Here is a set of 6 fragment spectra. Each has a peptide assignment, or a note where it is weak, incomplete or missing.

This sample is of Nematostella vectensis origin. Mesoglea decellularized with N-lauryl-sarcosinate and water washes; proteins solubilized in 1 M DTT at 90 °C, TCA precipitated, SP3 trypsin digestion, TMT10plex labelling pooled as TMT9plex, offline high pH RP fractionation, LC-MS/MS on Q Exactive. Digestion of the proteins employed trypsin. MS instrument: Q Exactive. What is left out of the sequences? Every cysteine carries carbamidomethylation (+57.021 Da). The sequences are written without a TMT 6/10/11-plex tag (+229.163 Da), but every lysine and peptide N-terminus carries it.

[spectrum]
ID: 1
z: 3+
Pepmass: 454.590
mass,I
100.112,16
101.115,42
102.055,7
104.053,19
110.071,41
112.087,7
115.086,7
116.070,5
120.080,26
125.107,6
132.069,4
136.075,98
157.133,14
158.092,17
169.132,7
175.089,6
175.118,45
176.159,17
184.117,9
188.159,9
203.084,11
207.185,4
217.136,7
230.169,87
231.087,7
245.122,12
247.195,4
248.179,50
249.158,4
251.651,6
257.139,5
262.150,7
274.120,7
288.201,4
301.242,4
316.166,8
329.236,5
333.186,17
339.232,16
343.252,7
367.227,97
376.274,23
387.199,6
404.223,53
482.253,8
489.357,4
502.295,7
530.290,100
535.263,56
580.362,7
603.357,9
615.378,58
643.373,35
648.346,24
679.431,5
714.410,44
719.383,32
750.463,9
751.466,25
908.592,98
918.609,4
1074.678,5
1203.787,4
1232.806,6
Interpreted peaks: 175.12 [y1 +R] | 262.15 [y2 +S] | 333.19 [y3 +A] | 404.22 [y4 +A] | 535.26 [y5 +M] | 648.35 [y6 +I] | 719.38 [y7 +A] | 367.23 [b1 +H] | 184.12 [b1^2] | 530.29 [b2 +Y] | 643.37 [b3 +I] | 714.41 [b4 +A] | 158.09 [y1-NH3] | 245.12 [y2-NH3] | 387.20 [y4-NH3] | 339.23 [a1] | 502.30 [a2] | 615.38 [a3] | 175.09 [internal MA-CO] | 203.08 [internal MA] | 274.12 [internal MAA] | 316.17 [internal AIM] | 104.05 [imm. M] | 110.07 [imm. H] | 112.09 [imm. R-NH3] | 136.08 [imm. Y] | 230.17 [intact tag]
Interpretation: HYIAIMAASR (99%)
Bonds covered: 9 of 9

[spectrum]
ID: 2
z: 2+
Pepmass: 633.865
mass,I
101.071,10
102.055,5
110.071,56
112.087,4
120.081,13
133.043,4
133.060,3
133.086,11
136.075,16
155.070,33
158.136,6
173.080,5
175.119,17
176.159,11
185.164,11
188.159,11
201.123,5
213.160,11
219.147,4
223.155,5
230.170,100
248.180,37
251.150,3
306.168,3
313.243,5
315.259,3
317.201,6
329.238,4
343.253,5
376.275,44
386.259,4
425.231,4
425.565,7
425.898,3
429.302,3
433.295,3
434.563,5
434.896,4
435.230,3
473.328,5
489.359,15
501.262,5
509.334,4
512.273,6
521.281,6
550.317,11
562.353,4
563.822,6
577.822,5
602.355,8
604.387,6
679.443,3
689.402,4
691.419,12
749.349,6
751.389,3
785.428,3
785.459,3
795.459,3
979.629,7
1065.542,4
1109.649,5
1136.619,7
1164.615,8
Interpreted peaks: nothing assigned
Interpretation: unassigned

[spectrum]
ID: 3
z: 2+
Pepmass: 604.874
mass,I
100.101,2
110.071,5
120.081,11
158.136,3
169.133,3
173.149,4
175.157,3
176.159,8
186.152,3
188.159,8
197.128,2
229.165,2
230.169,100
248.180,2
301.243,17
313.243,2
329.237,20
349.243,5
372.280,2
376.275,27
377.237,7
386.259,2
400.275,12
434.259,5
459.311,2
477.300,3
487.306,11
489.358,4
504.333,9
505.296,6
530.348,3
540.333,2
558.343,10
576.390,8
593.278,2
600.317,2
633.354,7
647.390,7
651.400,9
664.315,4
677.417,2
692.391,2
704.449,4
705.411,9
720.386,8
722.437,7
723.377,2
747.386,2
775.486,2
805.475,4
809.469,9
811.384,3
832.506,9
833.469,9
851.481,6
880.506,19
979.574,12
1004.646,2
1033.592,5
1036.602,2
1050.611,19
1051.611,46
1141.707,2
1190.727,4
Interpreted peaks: 376.28 [y1 +K] | 504.33 [y2 +Q] | 651.40 [y3 +F] | 722.44 [y4 +A] | 809.47 [y5 +S] | 880.51 [y6 +A] | 329.24 [b1 +V] | 400.28 [b2 +A] | 487.31 [b3 +S] | 558.34 [b4 +A] | 705.41 [b5 +F] | 833.47 [b6 +Q] | 540.33 [b4-H2O] | 301.24 [a1] | 372.28 [a2] | 459.31 [a3] | 530.35 [a4] | 677.42 [a5] | 805.48 [a6] | 120.08 [imm. F] | 230.17 [intact tag]
Interpretation: VASAFQK (95%)
Bonds covered: 6 of 6

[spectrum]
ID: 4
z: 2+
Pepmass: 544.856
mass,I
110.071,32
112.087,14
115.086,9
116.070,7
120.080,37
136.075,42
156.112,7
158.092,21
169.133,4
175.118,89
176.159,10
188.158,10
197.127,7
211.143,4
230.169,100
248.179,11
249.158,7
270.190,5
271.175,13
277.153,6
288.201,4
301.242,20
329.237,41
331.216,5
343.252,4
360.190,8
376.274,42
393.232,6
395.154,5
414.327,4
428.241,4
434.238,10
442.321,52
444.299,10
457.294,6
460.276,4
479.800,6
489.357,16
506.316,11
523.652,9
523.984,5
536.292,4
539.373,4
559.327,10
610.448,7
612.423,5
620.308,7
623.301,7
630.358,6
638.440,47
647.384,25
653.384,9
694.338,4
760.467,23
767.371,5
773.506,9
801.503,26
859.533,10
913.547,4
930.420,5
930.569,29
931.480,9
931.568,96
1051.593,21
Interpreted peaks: 175.12 [y1 +R] | 288.20 [y2 +L] | 647.38 [y5 +PVY] | 760.47 [y6 +L] | 329.24 [b1 +V] | 442.32 [b2 +L] | 539.37 [b3 +P] | 638.44 [b4 +V] | 801.50 [b5 +Y] | 158.09 [y1-NH3] | 270.19 [y2-H2O] | 271.18 [y2-NH3] | 434.24 [y3-NH3] | 630.36 [y5-NH3] | 301.24 [a1] | 414.33 [a2] | 610.45 [a4] | 773.51 [a5] | 360.19 [internal PVY] | 112.09 [imm. R-NH3] | 136.08 [imm. Y] | 230.17 [intact tag]
Interpretation: VLPVYLR (90%)
Bonds covered: 6 of 6

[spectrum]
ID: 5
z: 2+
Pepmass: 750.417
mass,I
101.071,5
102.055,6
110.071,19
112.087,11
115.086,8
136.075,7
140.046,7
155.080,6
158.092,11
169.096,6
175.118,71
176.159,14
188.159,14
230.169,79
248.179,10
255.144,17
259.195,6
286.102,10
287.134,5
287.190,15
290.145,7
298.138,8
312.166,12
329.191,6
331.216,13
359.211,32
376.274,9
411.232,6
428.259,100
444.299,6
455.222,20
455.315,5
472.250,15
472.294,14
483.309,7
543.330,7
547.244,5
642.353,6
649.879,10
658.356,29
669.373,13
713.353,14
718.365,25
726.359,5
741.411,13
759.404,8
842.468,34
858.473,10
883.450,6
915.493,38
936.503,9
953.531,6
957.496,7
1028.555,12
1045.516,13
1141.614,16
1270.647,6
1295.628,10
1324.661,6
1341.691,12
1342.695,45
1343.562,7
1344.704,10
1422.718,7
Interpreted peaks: 175.12 [y1 +R] | 472.25 [y4 +PAE] | 642.35 [y6 +GI] | 842.47 [y8 +TV] | 957.50 [y9 +D] | 1141.61 [y11 +IA] | 359.21 [b1 +E] | 472.29 [b2 +I] | 543.33 [b3 +A] | 658.36 [b4 +D] | 759.40 [b5 +T] | 858.47 [b6 +V] | 915.49 [b7 +G] | 158.09 [y1-NH3] | 287.13 [y2-NH3] | 455.22 [y4-NH3] | 331.22 [a1] | 444.30 [a2] | 298.14 [internal PAE] | 102.06 [imm. E] | 112.09 [imm. R-NH3] | 230.17 [intact tag]
Interpretation: EIADTVGIPAER (99%)
Bonds covered: 9 of 11

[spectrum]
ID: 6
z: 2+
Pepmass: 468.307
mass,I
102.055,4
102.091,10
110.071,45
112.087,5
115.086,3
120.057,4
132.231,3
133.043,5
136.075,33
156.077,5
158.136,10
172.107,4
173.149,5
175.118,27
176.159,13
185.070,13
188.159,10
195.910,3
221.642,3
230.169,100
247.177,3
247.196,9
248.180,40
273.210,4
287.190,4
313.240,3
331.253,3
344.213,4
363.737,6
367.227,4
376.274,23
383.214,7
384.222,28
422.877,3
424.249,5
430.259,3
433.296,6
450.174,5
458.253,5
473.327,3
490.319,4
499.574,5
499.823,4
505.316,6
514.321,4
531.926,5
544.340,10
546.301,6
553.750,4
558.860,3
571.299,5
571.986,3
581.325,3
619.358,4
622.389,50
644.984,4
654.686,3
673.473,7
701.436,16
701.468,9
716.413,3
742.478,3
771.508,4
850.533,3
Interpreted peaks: nothing assigned
Interpretation: not identified